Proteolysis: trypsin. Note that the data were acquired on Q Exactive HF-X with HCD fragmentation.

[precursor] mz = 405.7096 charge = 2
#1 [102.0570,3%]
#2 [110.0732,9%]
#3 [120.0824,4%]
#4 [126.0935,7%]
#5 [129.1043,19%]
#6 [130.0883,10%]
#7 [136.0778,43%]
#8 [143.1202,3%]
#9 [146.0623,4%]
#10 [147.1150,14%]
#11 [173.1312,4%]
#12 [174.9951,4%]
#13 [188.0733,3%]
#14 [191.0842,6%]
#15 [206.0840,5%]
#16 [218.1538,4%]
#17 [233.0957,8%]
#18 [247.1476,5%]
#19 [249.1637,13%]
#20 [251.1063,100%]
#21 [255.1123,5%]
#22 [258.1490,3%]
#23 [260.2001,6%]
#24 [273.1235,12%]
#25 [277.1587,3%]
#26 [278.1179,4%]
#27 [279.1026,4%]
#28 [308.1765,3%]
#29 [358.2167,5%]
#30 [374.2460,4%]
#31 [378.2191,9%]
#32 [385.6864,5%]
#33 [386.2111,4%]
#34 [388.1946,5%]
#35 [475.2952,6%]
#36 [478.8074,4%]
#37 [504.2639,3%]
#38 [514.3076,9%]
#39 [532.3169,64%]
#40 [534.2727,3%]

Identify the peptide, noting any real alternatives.
DYGTNLK
Reliability: 99%

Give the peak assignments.
251.11 a2 | 532.32 y5 | 136.08 immonium Y | 129.10 y1-H2O | 147.12 y1 | 273.12 int GTN | 130.09 y1-NH3 | 514.31 y5-H2O | 260.20 y2 | 475.30 y4 | 255.11 int GTN-H2O | 374.25 y3 | 279.10 b2 | 386.21 int GTNL | 258.15 y5-NH3^2